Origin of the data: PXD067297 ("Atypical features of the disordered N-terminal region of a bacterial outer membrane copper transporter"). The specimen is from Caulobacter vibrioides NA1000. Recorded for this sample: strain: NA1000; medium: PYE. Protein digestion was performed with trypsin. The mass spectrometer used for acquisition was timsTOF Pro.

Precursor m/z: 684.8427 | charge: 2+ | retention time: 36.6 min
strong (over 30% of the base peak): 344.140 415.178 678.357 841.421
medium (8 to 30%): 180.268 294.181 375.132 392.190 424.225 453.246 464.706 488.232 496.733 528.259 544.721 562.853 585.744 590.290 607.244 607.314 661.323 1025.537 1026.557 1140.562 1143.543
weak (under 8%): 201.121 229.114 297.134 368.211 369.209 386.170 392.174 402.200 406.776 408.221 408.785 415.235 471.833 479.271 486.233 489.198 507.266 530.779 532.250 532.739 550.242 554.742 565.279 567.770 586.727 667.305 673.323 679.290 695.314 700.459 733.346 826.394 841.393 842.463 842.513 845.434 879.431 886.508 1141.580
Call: DIDALYAQANFK
Confidence: 99%
Could also be: nothing close
Modified residues: none | Precursor error: -0.9 ppm | Share of listed intensity explained: 54% | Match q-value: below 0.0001 | From protein: N-acetyl-glucosamine/N-acetyl-chitin oligosaccharide outer membrane transporter nagA (nagA, A0A0H3C6W8) | Residues: 573-584 | Neutral mass: 1367.671 Da | Termini: one end was not made by the enzyme | Residues the ladder does not order: D1-I2, Q8-A9, F11-K12
Peak labels: 201.121 (a2), 229.114 (b2), 294.181 (y2), 344.140 (b3), 408.221 (y3), 415.178 (b4), 528.259 (b5), 590.290 (y5-NH3), 607.314 (y5), 661.323 (y6-NH3), 673.323 (b6-H2O), 678.357 (y6), 841.421 (y7), 1025.537 (y9), 1140.562 (y10)